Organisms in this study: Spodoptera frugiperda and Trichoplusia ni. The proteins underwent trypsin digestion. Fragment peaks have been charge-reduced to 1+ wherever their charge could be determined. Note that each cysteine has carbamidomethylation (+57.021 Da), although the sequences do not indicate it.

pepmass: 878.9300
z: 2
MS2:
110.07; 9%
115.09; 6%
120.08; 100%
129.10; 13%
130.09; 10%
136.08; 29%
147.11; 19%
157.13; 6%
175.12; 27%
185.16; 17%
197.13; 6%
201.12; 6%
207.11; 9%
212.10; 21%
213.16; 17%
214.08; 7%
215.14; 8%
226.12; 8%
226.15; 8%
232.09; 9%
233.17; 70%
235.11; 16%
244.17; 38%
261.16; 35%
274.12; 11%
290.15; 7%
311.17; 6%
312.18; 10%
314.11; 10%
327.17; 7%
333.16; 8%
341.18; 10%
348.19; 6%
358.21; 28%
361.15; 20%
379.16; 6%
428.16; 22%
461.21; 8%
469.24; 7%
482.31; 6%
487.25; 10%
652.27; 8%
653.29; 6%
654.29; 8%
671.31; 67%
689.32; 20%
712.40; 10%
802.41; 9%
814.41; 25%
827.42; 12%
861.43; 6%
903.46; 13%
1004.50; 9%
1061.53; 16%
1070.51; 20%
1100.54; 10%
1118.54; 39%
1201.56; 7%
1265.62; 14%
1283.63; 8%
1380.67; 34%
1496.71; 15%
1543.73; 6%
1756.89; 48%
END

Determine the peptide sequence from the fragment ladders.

Precursor m/z = 878.9300, charge = 2+, neutral mass = 1755.845 Da.

Stepping through the y ions from the C-terminus, beginning from water plus a proton (19.018):
y1 147.11: +128.09 = K
y2 244.17: +97.06 = P
y3 358.21: +114.04 = N
y4 487.25: +129.04 = E
y? 689.32: +202.07 = possibly A + M, or D + S
y? 802.41: +113.09 = L/I
y? 903.46: +101.05 = T
y? 1004.50: +101.04 = T
y? 1061.53: +57.03 = G
y? 1118.54: +57.01 = G
y? 1265.62: +147.08 = F
y? 1496.71: +231.09 = an unresolved gap
From the final y ion to the full peptide (MH+): 260.14 = possibly F + L/I

The b ladder begins at 1.007 (a proton) and is read from the N-terminus:
b2 261.16: +260.15 = possibly F + L/I
b3 348.19: +87.03 = S

Given the precursor mass, the b ion at 348.19 and the y ion at 1265.62 break bonds that are 144.05 apart: possibly G + S

Sequence with mass gaps: (260.15 Da)S(144.05 Da)FGGTTL(202.07 Da)ENPK. L = Leu or Ile.

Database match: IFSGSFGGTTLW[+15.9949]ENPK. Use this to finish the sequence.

Gap 260.15 -> IF (260.152)
Gap 144.05 -> GS (144.053)
Gap 202.07 -> W[+15.9949] (202.074)
Total: 1755.847 Da calculated, 1755.845 Da from the precursor.

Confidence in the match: 0.90
Peaks accounted for: 120.08 [imm(F)], 129.10 [y1-H2O], 130.09 [y1-NH3], 147.11 [y1], 197.13 [internal TL-H2O], 207.11 [internal FS-CO], 212.10 [internal NP], 214.08 [internal SGS-H2O], 215.14 [internal TL], 226.15 [y2-H2O], 232.09 [internal SGS], 233.17 [a2], 235.11 [internal FS], 244.17 [y2], 261.16 [b2], 341.18 [y3-NH3], 348.19 [b3], 358.21 [y3], 379.16 [internal FSGS], 469.24 [y4-H2O], 487.25 [y4], 671.31 [y5-H2O], 689.32 [y5], 802.41 [y6], 903.46 [y7], 1004.50 [y8], 1061.53 [y9], 1100.54 [y10-H2O], 1118.54 [y10], 1265.62 [y11], 1496.71 [y14]